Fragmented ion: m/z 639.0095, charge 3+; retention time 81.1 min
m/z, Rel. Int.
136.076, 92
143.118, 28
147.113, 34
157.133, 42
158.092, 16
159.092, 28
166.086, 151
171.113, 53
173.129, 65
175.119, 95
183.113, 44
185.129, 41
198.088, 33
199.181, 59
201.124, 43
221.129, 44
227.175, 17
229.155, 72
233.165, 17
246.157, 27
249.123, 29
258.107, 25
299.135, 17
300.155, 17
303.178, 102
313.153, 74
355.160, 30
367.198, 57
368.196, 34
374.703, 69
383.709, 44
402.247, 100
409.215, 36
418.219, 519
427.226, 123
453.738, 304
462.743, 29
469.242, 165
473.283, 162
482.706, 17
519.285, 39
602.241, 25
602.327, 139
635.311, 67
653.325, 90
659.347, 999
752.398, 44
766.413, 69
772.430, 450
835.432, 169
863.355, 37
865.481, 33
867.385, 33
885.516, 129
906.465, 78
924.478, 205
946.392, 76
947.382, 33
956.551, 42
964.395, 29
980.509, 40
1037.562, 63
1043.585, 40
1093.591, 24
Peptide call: (+42.01)-M(+15.99)SQVAPSLSALIGEAVGAR, high, 90%
Modifications: acetylation on the N-terminus and oxidation on M1
Elemental formula: C81H139N23O28S
Calculated mass: 1913.9881 Da
Intensity explained: 40%
Cleavages seen: 11 of 18
Protein match: Nucleolar protein 56 (NOP56, O00567)
Position in protein: 289-307
Peak identities:
* 158.092 = y1-NH3
* 175.119 = y1
* 246.157 = y2
* 258.107 = int. GEA
* 300.155 = int. IGE
* 303.178 = y3
* 402.247 = y4
* 473.283 = y5
* 602.327 = y6
* 659.347 = y7
* 772.430 = y8
* 885.516 = y9
* 956.551 = y10
* 1043.585 = y11

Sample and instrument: Sample: Homo sapiens. Sample details: material: lung tissue; clinical group: lung adenocarcinoma tumor; method: nanoLC-MS/MS, Q Exactive Plus, data-dependent, label-free. Protease for the digest: trypsin. Precursors were fragmented using HCD.